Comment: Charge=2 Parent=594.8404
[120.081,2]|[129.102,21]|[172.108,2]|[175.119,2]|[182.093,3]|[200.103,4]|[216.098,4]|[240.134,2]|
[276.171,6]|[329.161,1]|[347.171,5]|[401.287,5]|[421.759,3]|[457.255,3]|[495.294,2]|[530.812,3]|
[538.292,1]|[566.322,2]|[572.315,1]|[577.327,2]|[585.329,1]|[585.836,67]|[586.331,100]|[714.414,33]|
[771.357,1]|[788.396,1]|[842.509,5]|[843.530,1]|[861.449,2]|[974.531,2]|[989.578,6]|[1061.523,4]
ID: QAFKPTDILR
Estimated confidence: near certain
Could also be: none found
Mods: none
Elemental formula: C54H89N15O15
Mass error: -0.0 ppm
Backbone bonds with an ion: 7 of 9
Neutral mass: 1187.666 Da
Residues the ladder does not order: T6-D7
Labelled peaks: 120.081 (imm F); 172.108 (a2); 175.119 (y1); 182.093 (b2-18); 200.103 (b2); 276.171 (internal-FK); 329.161 (b3-18); 347.171 (b3); 401.287 (y3); 421.759 (y7(2+)); 457.255 (b4-18); 495.294 (y8(2+)); 530.812 (y9(2+)); 572.315 (b5); 585.836 (precursor-18(2+)); 586.331 (precursor-17(2+)); 714.414 (y6); 788.396 (b7); 842.509 (y7); 989.578 (y8)

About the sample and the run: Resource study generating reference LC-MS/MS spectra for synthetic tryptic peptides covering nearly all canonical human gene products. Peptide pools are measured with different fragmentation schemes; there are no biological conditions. Sample conditions: run type: standard. Fragmentation mode: HCD. Origin: chemical peptide synthesis.